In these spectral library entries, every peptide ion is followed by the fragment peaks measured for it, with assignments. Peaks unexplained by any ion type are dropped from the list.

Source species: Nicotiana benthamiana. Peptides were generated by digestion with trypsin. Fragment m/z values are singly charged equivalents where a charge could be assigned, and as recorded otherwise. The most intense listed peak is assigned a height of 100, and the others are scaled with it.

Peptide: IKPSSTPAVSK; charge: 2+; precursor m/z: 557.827
129.102(78) (y1-H2O)
130.086(2) (y1-NH3)
147.113(3) (y1)
157.097(1) (int PS-CO)
159.113(4) (int VS-CO)
185.092(2) (int PS)
187.108(4) (int VS)
226.155(1) (int KP)
234.145(3) (y2)
242.186(9) (b2)
268.165(2) (int PAV)
315.202(2) (y3-H2O)
501.301(9) (y5)
513.304(1) (b5)
541.261(1) (int PSSTPA)
602.351(1) (y6)
689.383(5) (y7)
776.415(7) (y8)
855.463(2) (y9-H2O)
873.467(100) (y9)
Confidence: 0.99

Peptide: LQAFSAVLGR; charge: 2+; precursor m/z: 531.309
101.071(7) (immonium Q)
120.081(34) (immonium F)
175.119(31) (y1)
225.123(10) (b2-NH3)
232.140(4) (y2)
242.150(31) (b2)
313.187(12) (b3)
345.224(6) (y3)
444.292(4) (y4)
515.330(25) (y5)
602.361(25) (y6)
749.430(30) (y7)
820.467(100) (y8)
930.516(13) (y9-H2O)
931.499(11) (y9-NH3)
Confidence: 0.99

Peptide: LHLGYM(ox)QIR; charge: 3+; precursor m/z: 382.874
101.071(11) (immonium Q)
110.071(16) (immonium H)
136.076(100) (immonium Y)
158.093(5) (y1-NH3)
175.119(33) (y1)
223.155(10) (a2)
251.150(27) (b2)
288.203(26) (y2)
334.178(7) (int LGY)
364.235(7) (b3)
399.235(24) (y3-NH3)
416.262(48) (y3)
421.256(12) (b4)
471.236(7) (int HLGY)
499.300(6) (y4-CH4SO)
556.325(28) (a5)
563.297(5) (y4)
584.319(40) (b5)
719.384(10) (y6-CH4SO)
969.527(36) (y8-CH4SO)
Confidence: 0.99

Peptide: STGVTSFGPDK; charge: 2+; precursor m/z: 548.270
120.081(13) (immonium F)
129.102(33) (y1-H2O)
130.086(8) (y1-NH3)
147.113(18) (y1)
161.092(37) (a2)
171.076(10) (b2-H2O)
189.087(32) (b2)
228.098(23) (b3-H2O)
246.108(12) (b3)
258.145(4) (int TGV)
262.139(7) (y2)
317.182(13) (a4)
345.177(8) (b4)
359.192(10) (y3)
416.213(22) (y4)
563.282(14) (y5)
650.314(23) (y6)
751.361(88) (y7)
850.430(14) (y8)
889.441(7) (y9-H2O)
907.451(100) (y9)
1095.532(49) (prec)
Confidence: 0.99

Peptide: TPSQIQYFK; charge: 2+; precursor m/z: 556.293
101.071(2) (immonium Q)
120.081(16) (immonium F)
129.102(14) (y1-H2O)
130.086(7) (y1-NH3)
136.076(13) (immonium Y)
147.113(16) (y1)
157.097(5) (int PS-CO)
171.113(25) (a2)
181.097(2) (b2-H2O)
185.092(5) (int PS)
199.108(17) (b2)
216.098(8) (int SQ)
242.150(3) (int QI)
268.129(2) (b3-H2O)
276.170(2) (y2-H2O)
286.140(2) (b3)
294.181(14) (y2)
295.139(3) (int PSQ-H2O)
313.150(6) (int PSQ)
396.188(2) (b4-H2O)
414.199(4) (b4)
426.235(4) (int PSQI)
457.244(17) (y3)
527.282(3) (b5)
554.293(4) (int PSQIQ)
567.291(3) (y4-H2O)
568.277(6) (y4-NH3)
585.303(13) (y4)
637.328(2) (b6-H2O)
655.341(4) (b6)
698.388(23) (y5)
717.358(3) (int PSQIQY)
809.421(7) (y6-NH3)
818.402(4) (b7)
826.445(17) (y6)
895.465(2) (y7-H2O)
896.455(5) (y7-NH3)
913.477(71) (y7)
993.504(7) (y8-NH3)
1010.530(100) (y8)
1111.576(30) (prec)
Confidence: 0.99